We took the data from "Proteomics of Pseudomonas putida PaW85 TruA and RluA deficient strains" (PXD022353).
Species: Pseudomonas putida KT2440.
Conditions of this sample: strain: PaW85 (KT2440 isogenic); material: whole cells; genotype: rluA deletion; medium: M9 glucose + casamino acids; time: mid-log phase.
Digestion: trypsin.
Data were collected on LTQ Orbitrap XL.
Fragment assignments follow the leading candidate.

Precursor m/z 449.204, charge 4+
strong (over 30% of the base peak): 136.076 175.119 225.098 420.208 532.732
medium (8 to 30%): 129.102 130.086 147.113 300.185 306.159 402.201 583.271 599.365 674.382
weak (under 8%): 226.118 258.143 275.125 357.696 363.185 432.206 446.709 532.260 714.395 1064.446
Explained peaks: 129.102 (y1-H2O), 130.086 (y1-NH3), 136.076 (immonium Y), 147.113 (y1), 225.098 (b2), 258.143 (y2-H2O), 306.159 (b3-H2O), 363.185 (y3), 402.201 (y4-H2O), 420.208 (y4), 446.709 (b8++), 532.260 (b5), 532.732 (b10++), 583.271 (y5), 1064.446 (b10)
Suggested sequence: SHVAHMTQGDFYGSEK
Chance of being right: 0.99
PTMs: none
Chemical formula: C77H112N22O26S
Calculated monoisotopic mass: 1792.7839 Da
Share of listed intensity explained: 72%
Cleavages seen: 8 of 15
From protein: Isocitrate dehydrogenase [NADP] (idh, Q88FS1)
Protein positions: 172-187
Stretches of unproven order: S1-H2, V3-H5, M6-Q8, G9-D10, S14-E15